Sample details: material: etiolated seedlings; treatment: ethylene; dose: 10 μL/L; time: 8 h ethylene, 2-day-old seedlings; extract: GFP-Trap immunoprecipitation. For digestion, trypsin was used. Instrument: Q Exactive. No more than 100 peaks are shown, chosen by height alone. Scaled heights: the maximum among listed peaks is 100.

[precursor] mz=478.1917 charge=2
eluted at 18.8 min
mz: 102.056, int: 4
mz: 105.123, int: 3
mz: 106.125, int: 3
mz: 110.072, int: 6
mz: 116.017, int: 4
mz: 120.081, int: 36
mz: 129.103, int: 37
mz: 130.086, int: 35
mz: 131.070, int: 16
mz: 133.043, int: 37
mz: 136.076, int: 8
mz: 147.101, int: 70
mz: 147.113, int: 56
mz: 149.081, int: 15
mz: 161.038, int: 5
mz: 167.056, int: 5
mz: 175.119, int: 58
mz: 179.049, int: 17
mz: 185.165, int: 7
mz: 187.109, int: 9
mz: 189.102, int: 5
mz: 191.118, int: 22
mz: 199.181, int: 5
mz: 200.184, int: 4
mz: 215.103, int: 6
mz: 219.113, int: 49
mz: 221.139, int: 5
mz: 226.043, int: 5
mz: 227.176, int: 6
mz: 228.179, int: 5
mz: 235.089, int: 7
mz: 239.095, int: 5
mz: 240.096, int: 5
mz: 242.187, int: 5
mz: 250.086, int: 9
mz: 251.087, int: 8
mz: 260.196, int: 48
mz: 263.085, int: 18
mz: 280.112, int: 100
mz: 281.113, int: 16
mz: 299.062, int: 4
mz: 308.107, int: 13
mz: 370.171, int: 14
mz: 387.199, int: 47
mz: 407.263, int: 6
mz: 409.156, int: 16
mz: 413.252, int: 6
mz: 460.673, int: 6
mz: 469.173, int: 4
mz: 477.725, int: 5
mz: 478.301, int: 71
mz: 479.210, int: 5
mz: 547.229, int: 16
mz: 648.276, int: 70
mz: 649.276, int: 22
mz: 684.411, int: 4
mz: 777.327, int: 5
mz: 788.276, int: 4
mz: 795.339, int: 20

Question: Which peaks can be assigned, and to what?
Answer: 175.119 = y1+ +R, 387.199 = y3+ +PD, 547.229 = y4+ +C[+57.0215], 648.276 = y5+ +T, 795.339 = y6+ +F, 308.107 = b2+ +C[+57.0215]F, 409.156 = b3+ +T, 370.171 = y3-NH3+, 777.327 = y6-H2O+, 133.043 = a1+, 280.112 = a2+, 120.081 = immonium F, 281.113 = a2+ isotope, 649.276 = y5+ isotope

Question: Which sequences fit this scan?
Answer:
  C[+57.0215]FTC[+57.0215]PDR: 0.98